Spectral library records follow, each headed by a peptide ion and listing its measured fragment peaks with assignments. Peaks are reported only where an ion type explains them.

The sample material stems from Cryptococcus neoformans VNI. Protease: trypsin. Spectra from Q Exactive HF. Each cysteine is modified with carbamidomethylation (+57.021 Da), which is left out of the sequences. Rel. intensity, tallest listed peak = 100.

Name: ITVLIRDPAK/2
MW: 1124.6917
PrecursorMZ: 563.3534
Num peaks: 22
70.07 5 imm(P)
72.08 10 imm(V)
84.08 6 imm(K-NH3)
86.10 29 imm(L/I)
129.10 9 y1-H2O
130.09 9 y1-NH3
147.11 23 y1
169.10 6 internal PA
187.14 18 a2
197.13 6 b2-H2O
215.14 19 b2
218.15 4 y2
296.20 16 b3-H2O
314.21 3 b3
315.20 100 y3
427.29 4 b4
456.29 4 y8++
506.81 5 y9++
586.33 6 y5
699.41 6 y6
811.50 21 b7
911.57 3 y8
Reliability: 0.99